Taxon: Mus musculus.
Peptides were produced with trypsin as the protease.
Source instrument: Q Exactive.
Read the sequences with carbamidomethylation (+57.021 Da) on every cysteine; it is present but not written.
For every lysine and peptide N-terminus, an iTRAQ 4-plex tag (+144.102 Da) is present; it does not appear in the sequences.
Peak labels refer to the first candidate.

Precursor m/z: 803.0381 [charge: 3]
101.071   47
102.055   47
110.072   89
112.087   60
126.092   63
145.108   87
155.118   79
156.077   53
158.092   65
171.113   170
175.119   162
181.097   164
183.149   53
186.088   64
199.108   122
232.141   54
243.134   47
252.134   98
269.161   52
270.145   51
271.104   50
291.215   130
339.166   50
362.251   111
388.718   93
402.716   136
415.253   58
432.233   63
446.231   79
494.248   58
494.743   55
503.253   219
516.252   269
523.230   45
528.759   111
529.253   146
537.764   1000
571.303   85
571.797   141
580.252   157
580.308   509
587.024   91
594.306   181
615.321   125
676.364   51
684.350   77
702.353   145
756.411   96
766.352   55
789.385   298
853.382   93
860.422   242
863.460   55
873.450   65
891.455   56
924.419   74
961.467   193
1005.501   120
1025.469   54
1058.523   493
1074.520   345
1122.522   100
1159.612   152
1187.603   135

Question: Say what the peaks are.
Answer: 175.119 = y1, 232.141 = y2, 523.230 = y5, 580.252 = y6, 766.352 = y8, 853.382 = y9, 924.419 = y10, 1025.469 = y11, 1122.522 = y12, 415.253 = b2, 676.364 = b5, 402.716 = b6^2, 891.455 = b7, 446.231 = b7^2, 1005.501 = b8, 503.253 = b8^2, 158.092 = y1-NH3, 516.252 = y6-CH4SO, 615.321 = y7-CH4SO, 702.353 = y8-CH4SO, 789.385 = y9-CH4SO, 860.422 = y10-CH4SO, 961.467 = y11-CH4SO, 1058.523 = y12-CH4SO, 873.450 = b7-H2O, 494.248 = b8-H2O^2, 494.743 = b8-NH3^2, 1074.520 = b9-H3PO4, 537.764 = b9-H3PO4^2, 1187.603 = b10-H3PO4, 594.306 = b10-H3PO4^2, 863.460 = a7, 171.113 = int(PT-CO), 181.097 = int(PT-H2O), 186.088 = int(GQ), 199.108 = int(PT), 252.134 = int(PTA-H2O), 270.145 = int(PTA), 101.071 = immonium Q, 112.087 = immonium R-NH3, 145.108 = cleaved tag

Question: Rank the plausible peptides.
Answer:
* NRGFGQSNS(ph)LPTASSVGSGM(ox)GR - 0.99

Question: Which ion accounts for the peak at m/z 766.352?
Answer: The identity of the m/z 766.352 peak is y8: the last 8 residues (SVGSGMGR), charge 1+.

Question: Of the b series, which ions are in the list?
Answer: b2, b5, b6, b7 and b8.

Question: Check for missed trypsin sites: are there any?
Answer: missed=1; after R2.